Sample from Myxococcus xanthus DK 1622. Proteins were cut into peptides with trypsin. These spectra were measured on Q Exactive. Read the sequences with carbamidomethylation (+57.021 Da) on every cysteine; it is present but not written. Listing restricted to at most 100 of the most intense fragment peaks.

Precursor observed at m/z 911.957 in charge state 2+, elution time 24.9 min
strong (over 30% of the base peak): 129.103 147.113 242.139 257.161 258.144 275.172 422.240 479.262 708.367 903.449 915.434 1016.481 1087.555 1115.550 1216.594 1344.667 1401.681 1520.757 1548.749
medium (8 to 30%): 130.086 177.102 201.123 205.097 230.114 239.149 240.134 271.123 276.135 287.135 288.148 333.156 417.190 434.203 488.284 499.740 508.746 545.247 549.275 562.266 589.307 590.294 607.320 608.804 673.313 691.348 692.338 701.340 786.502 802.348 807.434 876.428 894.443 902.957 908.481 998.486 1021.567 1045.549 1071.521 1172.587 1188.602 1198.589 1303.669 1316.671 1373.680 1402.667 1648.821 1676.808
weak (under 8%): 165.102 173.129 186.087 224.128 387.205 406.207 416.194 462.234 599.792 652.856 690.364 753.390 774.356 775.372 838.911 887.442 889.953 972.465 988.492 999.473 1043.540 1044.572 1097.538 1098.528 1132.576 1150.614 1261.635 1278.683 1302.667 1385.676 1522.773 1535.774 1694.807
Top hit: MREQQELTVTQGFQK (confidence 99%)
Elemental formula: C77H127N23O26S | Matched intensity: 83% | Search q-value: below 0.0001 | Protein: Membrane protein insertase YidC (yidC, Q1CVG1) | Position in protein: 115-129 | Protein's organism: Myxococcus xanthus | Order not shown by the fragments: M1-R2
Identified fragments:
  129.103 y1-H2O
  130.086 y1-NH3
  147.113 y1
  173.129 int(TV-CO)
  177.102 int(GF-CO)
  186.087 int(QG)
  201.123 int(TV)
  205.097 int(GF)
  230.114 int(TQ)
  257.161 y2-H2O
  258.144 y2-NH3
  271.123 b2-NH3
  275.172 y2
  276.135 int(FQ)
  287.135 int(TQG)
  288.148 b2
  333.156 int(QGF)
  417.190 b3
  422.240 y3
  434.203 int(TQGF)
  462.234 y4-NH3
  479.262 y4
  499.740 b8-H2O++
  508.746 b8++
  545.247 b4
  549.275 b9-H2O++
  590.294 y5-NH3
  599.792 b10-H2O++
  607.320 y5
  608.804 b10++
  673.313 b5
  690.364 y6-H2O
  691.348 y6-NH3
  692.338 b12-H2O++
  701.340 b12++
  708.367 y6
  774.356 a6
  802.348 b6
  807.434 y7
  838.911 b14++
  887.442 a7
  902.957 parent-H2O++
  903.449 parent-NH3++
  908.481 y8
  915.434 b7
  988.492 a8
  998.486 b8-H2O
  1016.481 b8
  1021.567 y9
  1087.555 a9
  1097.538 b9-H2O
  1098.528 b9-NH3
  1115.550 b9
  1150.614 y10
  1188.602 a10
  1198.589 b10-H2O
  1216.594 b10
  1261.635 y11-NH3
  1278.683 y11
  1316.671 a11
  1344.667 b11
  1373.680 a12
  1401.681 b12
  1520.757 a13
  1535.774 y13
  1548.749 b13
  1648.821 a14
  1676.808 b14